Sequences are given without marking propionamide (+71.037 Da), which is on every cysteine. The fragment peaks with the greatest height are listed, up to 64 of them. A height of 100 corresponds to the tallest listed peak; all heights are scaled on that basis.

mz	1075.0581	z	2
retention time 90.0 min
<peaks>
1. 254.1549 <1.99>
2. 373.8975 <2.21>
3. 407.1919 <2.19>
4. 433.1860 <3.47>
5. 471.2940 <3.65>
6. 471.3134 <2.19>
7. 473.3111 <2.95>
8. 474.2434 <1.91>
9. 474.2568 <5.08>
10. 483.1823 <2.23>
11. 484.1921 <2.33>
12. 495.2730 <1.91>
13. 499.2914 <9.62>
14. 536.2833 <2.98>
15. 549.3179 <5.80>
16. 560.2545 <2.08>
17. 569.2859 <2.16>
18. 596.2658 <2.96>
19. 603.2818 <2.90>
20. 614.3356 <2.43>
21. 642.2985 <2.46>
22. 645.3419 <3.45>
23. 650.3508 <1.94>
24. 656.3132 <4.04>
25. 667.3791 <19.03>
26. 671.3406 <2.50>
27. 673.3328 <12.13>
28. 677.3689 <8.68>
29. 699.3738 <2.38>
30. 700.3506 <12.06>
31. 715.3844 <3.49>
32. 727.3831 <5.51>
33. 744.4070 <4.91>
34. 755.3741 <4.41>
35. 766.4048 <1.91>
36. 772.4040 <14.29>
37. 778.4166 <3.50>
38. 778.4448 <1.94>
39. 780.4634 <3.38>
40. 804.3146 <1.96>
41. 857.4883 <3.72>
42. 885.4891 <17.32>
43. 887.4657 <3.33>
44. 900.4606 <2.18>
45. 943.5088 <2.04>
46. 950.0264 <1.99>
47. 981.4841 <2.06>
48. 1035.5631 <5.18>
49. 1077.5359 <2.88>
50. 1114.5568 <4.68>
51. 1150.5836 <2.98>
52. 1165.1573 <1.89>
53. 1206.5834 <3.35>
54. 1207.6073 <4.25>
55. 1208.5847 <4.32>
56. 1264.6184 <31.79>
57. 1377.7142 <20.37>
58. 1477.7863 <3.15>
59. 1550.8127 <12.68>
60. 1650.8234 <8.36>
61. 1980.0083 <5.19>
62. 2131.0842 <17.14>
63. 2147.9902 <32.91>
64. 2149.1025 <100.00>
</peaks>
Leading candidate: GITNLCVIGGDGSLTGANLFR
ID confidence: low
Other contenders: GITNLCVIGGDGSLTGANIFR (low)
Leucine and isoleucine cannot be told apart here.
Neutral mass: 2148.102 Da
Fragment matches, assuming the first: b3-H2O (254.1549) | a5 (471.2940) | b5 (499.2914) | y4 (549.3179) | a6 (645.3419) | b6-NH3 (656.3132) | b6 (673.3328) | y6 (677.3689) | a7 (744.4070) | b7-NH3 (755.3741) | b7 (772.4040) | y7 (778.4166) | a8 (857.4883) | b8 (885.4891) | y19-NH3²⁺ (981.4841) | y10 (1035.5631) | b11 (1114.5568) | y11 (1150.5836) | y12 (1207.6073) | y13 (1264.6184) | y14 (1377.7142) | y16 (1650.8234) | prec (2149.1025)

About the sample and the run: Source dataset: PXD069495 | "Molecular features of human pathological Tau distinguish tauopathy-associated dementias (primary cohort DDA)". The biological source of the sample is Homo sapiens. Experimental condition: material: cerebral cortex; clinical group: chronic traumatic encephalopathy; extract: sarkosyl-insoluble fraction. The peptides result from digestion with trypsin. Instrument | timsTOF Pro.